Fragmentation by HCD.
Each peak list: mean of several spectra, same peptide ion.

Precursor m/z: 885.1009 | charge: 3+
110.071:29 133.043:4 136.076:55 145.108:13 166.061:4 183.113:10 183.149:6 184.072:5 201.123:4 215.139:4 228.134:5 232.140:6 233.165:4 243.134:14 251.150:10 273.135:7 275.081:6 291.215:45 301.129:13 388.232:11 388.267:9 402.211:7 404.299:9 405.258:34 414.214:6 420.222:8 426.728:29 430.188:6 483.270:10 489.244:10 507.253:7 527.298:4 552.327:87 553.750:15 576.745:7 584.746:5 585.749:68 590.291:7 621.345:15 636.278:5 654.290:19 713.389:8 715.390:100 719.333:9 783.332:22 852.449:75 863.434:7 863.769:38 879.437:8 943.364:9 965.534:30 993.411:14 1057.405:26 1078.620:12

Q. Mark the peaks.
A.
mz,ion
110.071,Imm-H
133.043,Imm-C(cam)
136.076,Imm-Y
145.108,whole tag
215.139,internal LE-CO
228.134,internal NI
232.140,b_1
243.134,internal LE
251.150,internal LH
273.135,internal HY-CO
275.081,internal C(cam)N
291.215,y_1
301.129,internal HY
388.232,y_2-NH3
402.211,b_3-H2O
405.258,y_2
414.214,internal LHY
420.222,b_3
426.728,y_5 2+
483.270,y_6 2+
489.244,b_4-H2O
507.253,b_4
527.298,internal YLLH
552.327,y_3
590.291,b_5-CH4SO
621.345,y_8 2+
636.278,b_5-H2O
654.290,b_5
715.390,y_4
719.333,b_6-CH4SO
783.332,b_6
852.449,y_5
863.769,p-CH4SO 3+
943.364,b_7
965.534,y_6
993.411,b_8-CH4SO
1057.405,b_8
1078.620,y_7

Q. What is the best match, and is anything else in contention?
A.
1) (itraq4)-SSTSM(ox)EC(cam)NILEYLLHYFNK(itraq4): very high

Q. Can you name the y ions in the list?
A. y1, y2, y3, y4, y5, y6, y7 and y8.

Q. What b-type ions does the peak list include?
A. b1, b3, b4, b5, b6, b7 and b8.